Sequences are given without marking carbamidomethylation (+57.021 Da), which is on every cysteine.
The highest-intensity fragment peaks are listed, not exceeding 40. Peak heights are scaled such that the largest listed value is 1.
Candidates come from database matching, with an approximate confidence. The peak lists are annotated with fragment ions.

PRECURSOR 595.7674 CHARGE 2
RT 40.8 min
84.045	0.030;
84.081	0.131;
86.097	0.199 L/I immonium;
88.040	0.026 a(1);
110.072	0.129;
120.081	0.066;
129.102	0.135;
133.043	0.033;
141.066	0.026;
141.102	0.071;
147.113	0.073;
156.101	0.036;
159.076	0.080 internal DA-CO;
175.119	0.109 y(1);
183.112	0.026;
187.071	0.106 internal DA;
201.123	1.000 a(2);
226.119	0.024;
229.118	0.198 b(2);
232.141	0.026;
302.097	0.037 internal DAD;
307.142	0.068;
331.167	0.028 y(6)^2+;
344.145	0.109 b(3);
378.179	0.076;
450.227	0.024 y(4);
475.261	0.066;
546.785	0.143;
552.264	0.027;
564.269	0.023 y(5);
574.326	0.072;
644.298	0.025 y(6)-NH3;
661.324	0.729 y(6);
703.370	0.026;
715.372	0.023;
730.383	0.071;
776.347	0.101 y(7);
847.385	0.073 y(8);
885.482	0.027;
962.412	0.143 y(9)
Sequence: DIDADPNSSTR
Reliability: firm
Mods: none | Molecular formula: C46H75N15O22 | Matched intensity: 68% | Backbone bonds with an ion: 7 of 10 | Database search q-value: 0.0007 | Measured neutral mass: 1189.520 Da

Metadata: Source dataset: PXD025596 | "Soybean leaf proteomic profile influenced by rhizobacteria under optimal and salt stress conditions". The biological material was derived from Glycine max. Conditions of this sample: material: leaf; setting: growth chamber, vermiculite; time: 28 days after planting. The digest was prepared with trypsin. Data were collected on Q Exactive HF.